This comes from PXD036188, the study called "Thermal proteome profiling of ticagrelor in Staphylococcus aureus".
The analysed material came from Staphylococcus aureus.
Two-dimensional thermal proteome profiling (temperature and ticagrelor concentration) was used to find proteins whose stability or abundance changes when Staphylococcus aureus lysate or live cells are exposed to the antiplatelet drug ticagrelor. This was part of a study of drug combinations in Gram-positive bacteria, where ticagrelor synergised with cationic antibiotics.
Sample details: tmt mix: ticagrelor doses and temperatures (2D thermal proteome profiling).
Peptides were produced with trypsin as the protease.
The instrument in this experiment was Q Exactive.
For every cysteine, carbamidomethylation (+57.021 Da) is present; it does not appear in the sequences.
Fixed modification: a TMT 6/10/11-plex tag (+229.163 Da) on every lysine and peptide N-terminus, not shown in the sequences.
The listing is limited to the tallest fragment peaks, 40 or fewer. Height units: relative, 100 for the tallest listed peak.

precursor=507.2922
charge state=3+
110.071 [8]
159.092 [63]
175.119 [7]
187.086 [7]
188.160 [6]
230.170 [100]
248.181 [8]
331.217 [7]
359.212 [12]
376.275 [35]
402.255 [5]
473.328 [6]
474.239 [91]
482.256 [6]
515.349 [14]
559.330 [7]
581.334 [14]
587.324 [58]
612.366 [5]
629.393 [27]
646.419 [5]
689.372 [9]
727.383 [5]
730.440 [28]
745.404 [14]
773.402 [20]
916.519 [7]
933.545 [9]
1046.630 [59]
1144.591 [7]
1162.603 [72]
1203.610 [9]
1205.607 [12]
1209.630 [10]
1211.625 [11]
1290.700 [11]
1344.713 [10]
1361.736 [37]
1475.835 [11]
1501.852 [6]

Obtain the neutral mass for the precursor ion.
Result 1518.855 Da; calc: (m/z − 1.00728) × 3.

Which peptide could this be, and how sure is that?
#1 EDLWTNRK, high

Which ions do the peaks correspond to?
159.09 -> imm(W); 230.17 -> cleaved tag; 331.22 -> a(1); 359.21 -> b(1); 376.28 -> y(1); 474.24 -> b(2); 515.35 -> y(2)-17; 559.33 -> a(3); 581.33 -> y(7)^2; 587.32 -> b(3); 629.39 -> y(3)-17; 646.42 -> y(3); 730.44 -> y(4)-17; 745.40 -> a(4); 773.40 -> b(4); 916.52 -> y(5)-17; 933.55 -> y(5); 1046.63 -> y(6); 1144.59 -> b(7)

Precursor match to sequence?
m/z (calc) = 507.2926; error = -0.8 ppm.

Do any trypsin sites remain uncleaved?
Number missed: 1, directly after R7.

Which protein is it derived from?
Adapter protein MecA (mecA, P60184), residues 28 to 35.

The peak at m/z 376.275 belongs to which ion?
m/z 376.275 = y(1); the last residue (K), charge 1+.